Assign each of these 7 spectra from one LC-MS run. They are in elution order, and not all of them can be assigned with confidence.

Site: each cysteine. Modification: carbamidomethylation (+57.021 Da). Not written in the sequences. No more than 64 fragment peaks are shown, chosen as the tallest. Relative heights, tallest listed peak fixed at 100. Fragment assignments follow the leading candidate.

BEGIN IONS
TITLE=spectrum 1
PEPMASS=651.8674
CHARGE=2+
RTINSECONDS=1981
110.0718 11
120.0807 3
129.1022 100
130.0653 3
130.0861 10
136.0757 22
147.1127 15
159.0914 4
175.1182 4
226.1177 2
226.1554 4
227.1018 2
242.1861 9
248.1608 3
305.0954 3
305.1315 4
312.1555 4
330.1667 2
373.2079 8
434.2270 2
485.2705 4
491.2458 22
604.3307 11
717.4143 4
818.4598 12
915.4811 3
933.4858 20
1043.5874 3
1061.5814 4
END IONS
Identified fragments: 147.11 [y1 +K], 434.23 [y4 +E(me)GS], 491.25 [y5 +G], 604.33 [y6 +I], 717.41 [y7 +I], 818.46 [y8 +T], 933.49 [y9 +D], 1061.58 [y10 +K], 485.27 [b5], 129.10 [y1-H2O], 130.09 [y1-NH3], 915.48 [y9-H2O], 312.16 [int. DTI-H2O], 330.17 [int. DTI]
Matches:
1) GALKDTIIGE(me)GSK, probability 0.70

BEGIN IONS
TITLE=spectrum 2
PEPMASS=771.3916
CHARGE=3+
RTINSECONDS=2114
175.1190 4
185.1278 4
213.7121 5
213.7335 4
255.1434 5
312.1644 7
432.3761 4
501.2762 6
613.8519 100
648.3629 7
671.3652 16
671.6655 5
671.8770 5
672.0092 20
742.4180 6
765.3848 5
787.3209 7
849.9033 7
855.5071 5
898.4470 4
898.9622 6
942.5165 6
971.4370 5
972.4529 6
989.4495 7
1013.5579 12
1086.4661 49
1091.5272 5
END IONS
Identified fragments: 175.12 [y1 +R], 501.28 [y5], 742.42 [y7 +QI], 855.51 [y8 +I], 1013.56 [y10 +AS], 613.85 [y12^2 +GR], 671.37 [y13^2 +N(deam)], 185.13 [b2 +LA], 971.44 [b9], 1086.47 [b10 +N(deam)], 849.90 [b16^2], 255.14 [y2-NH3], 312.16 [y3-NH3], 898.45 [y17-NH3^2], 1091.53 [y21-NH3^2], 765.38 [p-H2O^3]
Matches:
1) LADEAGREEN(deam)GRASIQIATGPR, probability 0.90
Theoretical neutral mass: 2311.1516 Da | Order not shown by the fragments: L1-A2, D3-E9, G11-R12, A13-S14, A18-P21

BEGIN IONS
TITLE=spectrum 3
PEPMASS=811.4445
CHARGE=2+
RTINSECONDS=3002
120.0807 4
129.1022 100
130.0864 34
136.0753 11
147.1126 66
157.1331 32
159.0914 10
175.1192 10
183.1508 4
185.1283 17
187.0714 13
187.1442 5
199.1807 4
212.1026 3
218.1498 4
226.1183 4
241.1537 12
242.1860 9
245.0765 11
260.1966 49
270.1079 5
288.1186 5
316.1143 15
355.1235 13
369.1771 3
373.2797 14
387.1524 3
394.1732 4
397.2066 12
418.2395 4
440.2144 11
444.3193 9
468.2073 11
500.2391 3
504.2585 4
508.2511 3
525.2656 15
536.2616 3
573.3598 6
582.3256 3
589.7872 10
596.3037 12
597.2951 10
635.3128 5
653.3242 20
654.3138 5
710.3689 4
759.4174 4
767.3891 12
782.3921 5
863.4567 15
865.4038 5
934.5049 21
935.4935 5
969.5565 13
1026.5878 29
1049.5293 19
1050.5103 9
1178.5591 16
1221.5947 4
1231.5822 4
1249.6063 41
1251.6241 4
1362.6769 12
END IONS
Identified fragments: 147.11 [y1 +K], 260.20 [y2 +I], 373.28 [y3 +I], 444.32 [y4 +A], 573.36 [y5 +E], 759.42 [y7 +AD], 969.56 [y9 +PL], 1026.59 [y10 +G], 185.13 [b2 +AL], 468.21 [b5 +N(-nh3)GE], 596.30 [b6 +K], 653.32 [b7 +G], 863.46 [b9 +PL], 934.50 [b10 +A], 1049.53 [b11 +D], 525.27 [b11^2], 1178.56 [b12 +E], 589.79 [b12^2], 1249.61 [b13 +A], 1362.68 [b14 +I], 129.10 [y1-H2O], 130.09 [y1-NH3], 242.19 [y2-H2O], 710.37 [y14-H2O^2], 635.31 [b7-H2O], 1231.58 [b13-H2O], 157.13 [a2], 440.21 [a5], 187.07 [int. GE], 245.08 [int. DE], 316.11 [int. ADE], 387.15 [int. ADEA], 397.21 [int. PLAD]
Matches:
1) ALN(-nh3)GEKGPLADEAIIK, probability 0.70

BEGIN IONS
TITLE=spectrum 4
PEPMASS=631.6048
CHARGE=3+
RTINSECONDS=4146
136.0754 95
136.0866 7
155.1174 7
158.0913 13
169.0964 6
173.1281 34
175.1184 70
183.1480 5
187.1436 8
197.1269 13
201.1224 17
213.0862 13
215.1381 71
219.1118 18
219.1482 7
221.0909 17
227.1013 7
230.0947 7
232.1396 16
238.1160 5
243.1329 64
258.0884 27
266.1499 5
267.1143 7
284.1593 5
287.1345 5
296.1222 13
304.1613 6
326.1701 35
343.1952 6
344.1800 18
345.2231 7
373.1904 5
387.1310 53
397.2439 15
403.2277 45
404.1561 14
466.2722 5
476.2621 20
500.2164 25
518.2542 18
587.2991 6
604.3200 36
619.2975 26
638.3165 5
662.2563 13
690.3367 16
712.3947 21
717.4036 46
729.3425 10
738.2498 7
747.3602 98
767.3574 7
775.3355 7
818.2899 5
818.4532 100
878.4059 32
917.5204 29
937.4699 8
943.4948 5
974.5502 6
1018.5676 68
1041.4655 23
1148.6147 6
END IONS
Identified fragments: 175.12 [y1 +R], 304.16 [y2 +E], 403.23 [y3 +V], 518.25 [y4 +D], 619.30 [y5 +T], 690.34 [y6 +A], 747.36 [y7 +G], 878.41 [y8 +M], 1041.47 [y9 +Y], 221.09 [b2 +YG], 738.25 [b6], 158.09 [y1-NH3], 287.13 [y2-NH3], 729.34 [y7-H2O], 387.13 [int. PCE], 500.22 [int. PCEI], 136.08 [immonium Y]
Matches:
1) YGMPCEIYMGATDVER at M+1, probability 0.99
Theoretical neutral mass: 1890.7950 Da | Order not shown by the fragments: Y1-G2, M3-E6

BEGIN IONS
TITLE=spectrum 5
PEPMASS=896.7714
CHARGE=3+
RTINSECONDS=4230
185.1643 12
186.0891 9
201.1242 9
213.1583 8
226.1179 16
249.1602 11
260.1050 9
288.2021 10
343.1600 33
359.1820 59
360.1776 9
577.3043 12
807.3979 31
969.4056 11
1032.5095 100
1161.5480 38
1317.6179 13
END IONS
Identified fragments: 577.30 [y4], 807.40 [y6 +TE], 1032.51 [y8 +PQ], 1161.55 [y9 +E], 1317.62 [y11 +GV], 213.16 [b2 +VL], 359.18 [y2-H2O], 185.16 [a2], 201.12 [int. TV], 226.12 [int. PQ], 260.11 [int. VC], 343.16 [int. DGAV]
Matches:
1) VLDGAVCVLDSNQGVEPQTETVW(ox)R, probability 0.35

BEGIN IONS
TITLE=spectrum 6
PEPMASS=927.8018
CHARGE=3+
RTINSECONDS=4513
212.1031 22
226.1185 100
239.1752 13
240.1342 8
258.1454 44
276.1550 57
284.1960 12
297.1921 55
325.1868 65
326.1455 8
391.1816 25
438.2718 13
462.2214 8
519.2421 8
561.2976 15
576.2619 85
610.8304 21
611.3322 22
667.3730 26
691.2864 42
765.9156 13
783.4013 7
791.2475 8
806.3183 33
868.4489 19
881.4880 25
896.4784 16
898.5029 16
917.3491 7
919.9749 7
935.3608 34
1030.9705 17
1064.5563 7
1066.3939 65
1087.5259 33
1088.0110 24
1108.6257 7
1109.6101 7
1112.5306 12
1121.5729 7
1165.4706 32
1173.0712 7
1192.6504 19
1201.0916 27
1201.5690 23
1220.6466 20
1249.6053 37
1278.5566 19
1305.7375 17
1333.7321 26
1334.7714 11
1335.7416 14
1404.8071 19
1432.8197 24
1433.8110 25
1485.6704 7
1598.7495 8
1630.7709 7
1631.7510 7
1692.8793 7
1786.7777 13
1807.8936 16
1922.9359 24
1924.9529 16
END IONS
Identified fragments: -
Matches: none found

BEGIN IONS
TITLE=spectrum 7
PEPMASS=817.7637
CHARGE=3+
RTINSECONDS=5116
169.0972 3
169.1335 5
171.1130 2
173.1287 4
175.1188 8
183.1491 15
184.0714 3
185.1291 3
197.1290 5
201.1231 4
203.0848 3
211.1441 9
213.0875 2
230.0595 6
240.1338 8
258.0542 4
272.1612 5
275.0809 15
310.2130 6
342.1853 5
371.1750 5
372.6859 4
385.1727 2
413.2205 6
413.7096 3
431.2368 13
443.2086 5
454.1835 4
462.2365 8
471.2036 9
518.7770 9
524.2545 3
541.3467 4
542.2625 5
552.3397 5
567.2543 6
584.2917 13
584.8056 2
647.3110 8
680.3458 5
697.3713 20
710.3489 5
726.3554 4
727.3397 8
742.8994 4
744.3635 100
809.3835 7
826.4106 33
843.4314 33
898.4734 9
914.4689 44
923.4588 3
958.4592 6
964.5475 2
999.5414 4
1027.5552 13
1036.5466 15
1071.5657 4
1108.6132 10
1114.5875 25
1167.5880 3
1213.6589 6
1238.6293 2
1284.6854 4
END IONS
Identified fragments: -
Matches: no reliable match

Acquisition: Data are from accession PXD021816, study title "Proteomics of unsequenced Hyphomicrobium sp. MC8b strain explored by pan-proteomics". The specimen is from Hyphomicrobium sp. MC8b. Cell pellets lysed in LDS buffer with bead beating; short SDS-PAGE, single gel band in-gel trypsin digestion; nanoLC C18 90-min gradient on Q Exactive HF, Top20 data-dependent HCD, label-free quantification. Experimental condition: strain: MC8b; material: cells; medium: mineral minimal medium; time: exponential phase; genome: PRJEB40967. Proteolytic enzyme: trypsin. Data were collected on Q Exactive HF.